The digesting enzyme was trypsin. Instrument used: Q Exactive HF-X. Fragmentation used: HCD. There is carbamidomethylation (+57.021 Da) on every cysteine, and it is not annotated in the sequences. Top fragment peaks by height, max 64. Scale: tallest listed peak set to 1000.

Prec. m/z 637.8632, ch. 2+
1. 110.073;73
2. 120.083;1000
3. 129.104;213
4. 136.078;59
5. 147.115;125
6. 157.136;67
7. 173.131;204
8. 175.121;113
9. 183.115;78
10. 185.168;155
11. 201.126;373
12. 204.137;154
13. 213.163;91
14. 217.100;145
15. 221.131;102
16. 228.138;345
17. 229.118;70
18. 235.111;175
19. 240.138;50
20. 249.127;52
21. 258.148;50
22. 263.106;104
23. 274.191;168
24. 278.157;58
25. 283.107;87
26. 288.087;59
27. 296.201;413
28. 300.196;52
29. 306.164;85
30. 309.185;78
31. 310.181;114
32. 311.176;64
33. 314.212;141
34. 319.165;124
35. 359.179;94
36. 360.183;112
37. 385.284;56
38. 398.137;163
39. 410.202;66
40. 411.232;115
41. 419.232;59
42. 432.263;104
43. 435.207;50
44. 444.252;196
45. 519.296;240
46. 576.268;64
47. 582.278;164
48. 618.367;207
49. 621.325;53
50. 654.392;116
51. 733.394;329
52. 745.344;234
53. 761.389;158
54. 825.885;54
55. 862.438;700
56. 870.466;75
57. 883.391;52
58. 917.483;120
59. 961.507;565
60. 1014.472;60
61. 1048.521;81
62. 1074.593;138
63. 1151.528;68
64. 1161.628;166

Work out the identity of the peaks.
862.438 y8; 961.507 y9; 296.201 b3-H2O; 201.126 b2; 733.394 y7; 519.296 y5; 618.367 y6; 173.131 a2; 1161.628 y11; 314.212 b3; 1074.593 y10; 175.121 y1; 432.263 y4; 183.115 b2-H2O; 300.196 internal SIV

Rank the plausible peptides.
ISIVEDVSGVTR
Conf.: 99%
Probable second peptide in the scan: GVTFTDPIPEAK/2 at m/z 637.84, with 147.115 y1; 258.148 b3; 444.252 y4; 654.392 y6; 870.466 y8